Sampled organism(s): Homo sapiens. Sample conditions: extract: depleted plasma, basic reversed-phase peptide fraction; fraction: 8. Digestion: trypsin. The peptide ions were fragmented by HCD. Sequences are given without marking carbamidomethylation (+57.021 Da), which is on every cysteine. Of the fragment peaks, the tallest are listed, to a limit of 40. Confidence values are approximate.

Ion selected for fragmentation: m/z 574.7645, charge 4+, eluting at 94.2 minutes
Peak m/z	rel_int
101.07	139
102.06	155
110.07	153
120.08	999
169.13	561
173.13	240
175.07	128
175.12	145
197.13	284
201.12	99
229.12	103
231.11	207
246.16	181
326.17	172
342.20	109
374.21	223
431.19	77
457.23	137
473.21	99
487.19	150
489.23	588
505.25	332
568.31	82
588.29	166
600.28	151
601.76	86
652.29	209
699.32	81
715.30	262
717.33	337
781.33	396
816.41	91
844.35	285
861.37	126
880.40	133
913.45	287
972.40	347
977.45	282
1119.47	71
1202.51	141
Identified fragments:
- 101.07: imm. Q
- 102.06: imm. E
- 110.07: imm. H
- 120.08: imm. F
- 169.13: internal VP-CO
- 173.13: internal TV-CO
- 175.07: a2
- 175.12: y1
- 197.13: internal VP
- 201.12: internal TV
- 229.12: internal LD
- 246.16: y2
- 326.17: internal PVE
- 374.21: y3
- 457.23: y8-CH4SO^2
- 473.21: internal PVEM[Oxidation]
- 487.19: b4
- 489.23: y8^2
- 505.25: y4
- 588.29: y5-CH4SO
- 600.28: b5
- 601.76: b10-H2O^2
- 652.29: y5
- 715.30: b6
- 717.33: y6-CH4SO
- 781.33: y6
- 844.35: b7
- 880.40: y7
- 913.45: y8-CH4SO
- 972.40: b8
- 977.45: y8
- 1119.47: b9
- 1202.51: b10-H2O
Top candidate: DSFHLDEQFTVPVEM[Oxidation]MQAR (probable); or DSFHLDEQFTVPVEMM[Oxidation]QAR (outside chance)
Mods: oxidation on M15; Elemental formula: C99H150N26O33S2; Matched intensity: 91%; Cleavages seen: 14 of 18; From protein: Alpha-2-antiplasmin (SERPINF2, P08697); Position in protein: 253-271; Protein's organism: Homo sapiens; Measured neutral mass: 2295.029 Da; Residues whose order the peaks leave open: D1-H4, T10-V11